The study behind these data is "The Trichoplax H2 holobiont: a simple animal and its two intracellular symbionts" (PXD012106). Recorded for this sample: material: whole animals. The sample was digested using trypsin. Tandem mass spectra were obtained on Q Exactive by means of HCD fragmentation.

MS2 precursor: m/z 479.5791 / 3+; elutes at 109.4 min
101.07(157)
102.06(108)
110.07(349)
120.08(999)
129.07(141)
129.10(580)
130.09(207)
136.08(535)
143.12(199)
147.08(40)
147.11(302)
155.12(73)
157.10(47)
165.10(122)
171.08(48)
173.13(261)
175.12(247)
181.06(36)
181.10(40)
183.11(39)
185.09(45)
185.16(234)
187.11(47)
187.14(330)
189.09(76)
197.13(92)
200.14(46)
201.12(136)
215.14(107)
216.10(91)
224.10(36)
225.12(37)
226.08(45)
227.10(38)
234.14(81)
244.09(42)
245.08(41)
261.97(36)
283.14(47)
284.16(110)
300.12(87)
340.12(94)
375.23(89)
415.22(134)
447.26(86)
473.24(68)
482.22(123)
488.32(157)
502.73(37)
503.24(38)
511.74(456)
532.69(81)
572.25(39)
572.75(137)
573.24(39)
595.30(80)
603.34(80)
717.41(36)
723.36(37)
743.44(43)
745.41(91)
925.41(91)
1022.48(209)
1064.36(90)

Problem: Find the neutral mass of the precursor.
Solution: Subtract 1.00728 from the m/z and multiply the result by 3: 1435.715 Da.

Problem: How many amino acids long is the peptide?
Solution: It contains 13 residues.

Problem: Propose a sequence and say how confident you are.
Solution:
#1 LSTLPSDFEGKDK | almost certain, 99%

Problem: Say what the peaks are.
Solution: 120.08: immonium F, 129.10: y1-H2O, 511.74: y9^2+, 147.11: y1, 173.13: a2, 1022.48: y9, 130.09: y1-NH3, 201.12: b2, 284.16: b3-H2O, 102.06: immonium E, 300.12: int(PSD), 447.26: y4, 187.11: y3-NH3^2+, 183.11: b2-H2O, 503.24: y9-H2O^2+ isotope, 723.36: y6, 502.73: y9-H2O^2+

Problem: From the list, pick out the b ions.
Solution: b2.

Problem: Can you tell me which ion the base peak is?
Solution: The peak at m/z 120.08 is immonium F: the immonium ion of phenylalanine.

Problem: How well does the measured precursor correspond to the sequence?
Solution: theoretical_mz=479.5804; error=-2.8 ppm.

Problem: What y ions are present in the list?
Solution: y1, y4, y6 and y9.